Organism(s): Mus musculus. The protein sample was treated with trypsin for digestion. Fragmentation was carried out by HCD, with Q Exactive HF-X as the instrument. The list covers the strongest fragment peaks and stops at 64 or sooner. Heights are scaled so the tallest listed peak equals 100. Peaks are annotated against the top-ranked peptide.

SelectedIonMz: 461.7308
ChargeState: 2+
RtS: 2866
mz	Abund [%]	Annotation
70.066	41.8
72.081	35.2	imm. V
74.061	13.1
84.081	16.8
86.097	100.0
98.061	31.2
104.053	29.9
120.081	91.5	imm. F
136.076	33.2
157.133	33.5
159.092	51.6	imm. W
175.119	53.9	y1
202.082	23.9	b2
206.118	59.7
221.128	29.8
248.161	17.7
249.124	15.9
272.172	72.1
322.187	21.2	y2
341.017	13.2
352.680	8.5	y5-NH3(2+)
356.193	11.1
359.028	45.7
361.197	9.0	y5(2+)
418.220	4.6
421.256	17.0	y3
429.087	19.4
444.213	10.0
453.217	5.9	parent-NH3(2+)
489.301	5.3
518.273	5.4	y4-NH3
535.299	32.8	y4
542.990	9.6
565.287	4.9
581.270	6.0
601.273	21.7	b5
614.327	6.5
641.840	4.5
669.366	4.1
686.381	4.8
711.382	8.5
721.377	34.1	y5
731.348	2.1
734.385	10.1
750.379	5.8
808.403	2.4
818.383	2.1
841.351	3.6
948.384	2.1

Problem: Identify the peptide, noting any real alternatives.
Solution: SNWNVFR, 0.99

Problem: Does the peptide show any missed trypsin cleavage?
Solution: No missed cleavages.

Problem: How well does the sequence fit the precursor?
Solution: From the calculated m/z, 461.7301, an error of +1.5 ppm follows.

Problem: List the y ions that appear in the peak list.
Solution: y1, y2, y3, y4 and y5.

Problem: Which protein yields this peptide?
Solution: Lysine-specific demethylase 3A (Kdm3a, Q6PCM1), residues 961 to 967.